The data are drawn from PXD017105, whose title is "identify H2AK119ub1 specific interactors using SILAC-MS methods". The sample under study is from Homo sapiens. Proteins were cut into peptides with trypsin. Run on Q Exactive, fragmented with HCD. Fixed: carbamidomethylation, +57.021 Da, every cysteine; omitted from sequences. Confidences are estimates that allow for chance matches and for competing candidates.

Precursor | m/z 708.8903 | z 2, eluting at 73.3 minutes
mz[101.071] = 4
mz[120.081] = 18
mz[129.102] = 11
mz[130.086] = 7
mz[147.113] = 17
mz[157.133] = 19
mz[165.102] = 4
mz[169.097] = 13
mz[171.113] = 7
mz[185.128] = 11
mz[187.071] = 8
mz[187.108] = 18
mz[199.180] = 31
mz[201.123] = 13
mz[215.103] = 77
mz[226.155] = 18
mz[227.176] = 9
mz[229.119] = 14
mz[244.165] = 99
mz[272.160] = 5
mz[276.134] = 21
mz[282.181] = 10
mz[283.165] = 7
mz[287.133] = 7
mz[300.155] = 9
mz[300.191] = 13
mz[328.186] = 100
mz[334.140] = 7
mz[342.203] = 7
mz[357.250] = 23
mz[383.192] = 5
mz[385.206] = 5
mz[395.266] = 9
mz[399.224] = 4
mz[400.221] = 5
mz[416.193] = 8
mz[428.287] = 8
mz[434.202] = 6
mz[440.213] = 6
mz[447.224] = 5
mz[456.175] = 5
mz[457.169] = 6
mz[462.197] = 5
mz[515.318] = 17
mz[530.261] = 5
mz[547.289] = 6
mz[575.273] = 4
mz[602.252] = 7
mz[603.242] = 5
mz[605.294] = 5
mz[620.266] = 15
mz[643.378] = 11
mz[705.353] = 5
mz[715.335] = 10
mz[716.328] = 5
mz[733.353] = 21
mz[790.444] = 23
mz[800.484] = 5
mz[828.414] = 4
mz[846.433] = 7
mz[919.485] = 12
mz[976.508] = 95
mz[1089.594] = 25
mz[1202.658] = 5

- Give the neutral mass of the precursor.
  M = (m/z − 1.00728) × 2 = 1415.766 Da.

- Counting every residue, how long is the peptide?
  The peptide has 13 residues.

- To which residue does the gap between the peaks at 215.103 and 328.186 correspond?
  The separation is 113.083, consistent with leucine or isoleucine (L/I) at residue mass 113.084.

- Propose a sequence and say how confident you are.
  VDLLGEFQSALPK [0.99]

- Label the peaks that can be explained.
  101.071 [Imm-Q], 120.081 [Imm-F], 129.102 [y1-H2O], 130.086 [y1-NH3], 147.113 [y1], 157.133 [int. AL-CO], 171.113 [int. LG], 185.128 [int. AL], 187.071 [int. GE], 187.108 [a2], 199.180 [int. LL-CO], 201.123 [int. DL-CO], 215.103 [b2], 226.155 [y2-H2O], 227.176 [int. LL], 229.119 [int. DL], 244.165 [y2], 272.160 [int. SAL], 276.134 [int. FQ], 282.181 [int. ALP], 287.133 [int. QSA], 300.155 [int. LGE], 300.191 [a3], 328.186 [b3], 334.140 [int. GEF], 342.203 [int. DLL], 357.250 [y3], 399.224 [int. DLLG], 400.221 [int. QSAL], 428.287 [y4], 434.202 [int. FQSA], 447.224 [int. LGEF], 462.197 [int. GEFQ], 515.318 [y5], 643.378 [y6], 790.444 [y7], 919.485 [y8], 976.508 [y9], 1089.594 [y10]

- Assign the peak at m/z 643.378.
  The signal at m/z 643.378 is annotated y6: the last 6 residues (QSALPK), charge 1+.

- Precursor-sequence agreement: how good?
  0.0 ppm, based on a calculated m/z of 708.8903.

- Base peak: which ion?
  That peak, m/z 328.186, is b3: the first 3 residues (VDL), charge 1+.